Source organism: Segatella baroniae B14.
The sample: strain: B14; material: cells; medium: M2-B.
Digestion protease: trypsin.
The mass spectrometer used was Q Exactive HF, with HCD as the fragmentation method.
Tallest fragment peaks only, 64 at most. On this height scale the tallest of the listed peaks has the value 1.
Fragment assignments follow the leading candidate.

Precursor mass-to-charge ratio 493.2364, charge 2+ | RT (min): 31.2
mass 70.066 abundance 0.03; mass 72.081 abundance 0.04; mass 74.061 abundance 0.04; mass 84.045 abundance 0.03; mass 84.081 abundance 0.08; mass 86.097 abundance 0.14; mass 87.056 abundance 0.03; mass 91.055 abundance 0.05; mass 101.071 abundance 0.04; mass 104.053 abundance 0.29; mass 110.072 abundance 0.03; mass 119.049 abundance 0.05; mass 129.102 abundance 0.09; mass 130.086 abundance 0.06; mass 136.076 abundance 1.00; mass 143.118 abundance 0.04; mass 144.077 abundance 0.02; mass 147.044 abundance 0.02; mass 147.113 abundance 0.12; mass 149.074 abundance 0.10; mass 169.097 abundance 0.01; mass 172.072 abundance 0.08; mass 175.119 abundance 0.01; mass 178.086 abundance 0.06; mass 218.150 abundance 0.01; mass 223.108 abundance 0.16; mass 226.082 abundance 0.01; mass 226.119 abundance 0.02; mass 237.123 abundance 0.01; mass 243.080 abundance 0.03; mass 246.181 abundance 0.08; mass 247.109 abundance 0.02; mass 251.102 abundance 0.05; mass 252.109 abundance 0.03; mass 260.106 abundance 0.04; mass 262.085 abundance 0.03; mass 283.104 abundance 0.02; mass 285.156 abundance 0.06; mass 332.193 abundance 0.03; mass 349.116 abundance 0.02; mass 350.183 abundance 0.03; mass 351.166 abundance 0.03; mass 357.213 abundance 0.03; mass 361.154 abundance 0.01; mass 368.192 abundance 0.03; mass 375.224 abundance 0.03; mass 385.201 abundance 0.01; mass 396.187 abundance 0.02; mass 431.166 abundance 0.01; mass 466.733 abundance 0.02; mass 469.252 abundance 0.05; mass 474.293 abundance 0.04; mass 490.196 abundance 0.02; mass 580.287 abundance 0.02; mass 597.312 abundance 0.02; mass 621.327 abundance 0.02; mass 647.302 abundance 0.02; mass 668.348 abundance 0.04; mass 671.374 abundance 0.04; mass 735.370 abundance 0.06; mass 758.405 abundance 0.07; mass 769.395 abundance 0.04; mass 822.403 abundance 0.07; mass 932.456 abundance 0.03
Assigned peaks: y1 (147.113) | y2 (246.181) | y3 (375.224) | y4 (474.293) | y5 (621.327) | y6 (735.370) | y6²⁺ (368.192) | y7 (822.403) | b2 (251.102) | y1-H2O (129.102) | y1-NH3 (130.086) | y3-H2O (357.213) | y6-CH4SO (671.374) | y7-CH4SO (758.405) | a2 (223.108) | int. M(ox)V (247.109) | int. NM(ox) (262.085) | int. SNM(ox) (349.116) | int. NM(ox)V (361.154) | int. NM(ox)VE (490.196) | V immonium (72.081) | E-H2O immonium (84.045) | K-NH3 immonium (84.081) | N immonium (87.056) | M immonium (104.053) | Y immonium (136.076)
Putative peptide: YSNM(ox)VEVK
Confidence: 0.99
Formula: C42H68N10O15S; Calculated monoisotopic mass: 984.4586 Da; Backbone bonds with an ion: 7 of 7; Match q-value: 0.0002; Organism: Segatella baroniae; Residues whose order the peaks leave open: none
Probably co-isolated: MQNGIYTAQHNAK, charge 3, m/z 492.57; its peaks: y2 (218.150) | b2 (260.106) | y3 (332.193) | y4 (469.252) | y5 (597.312) | y6 (668.348) | y7 (769.395) | y8 (932.456)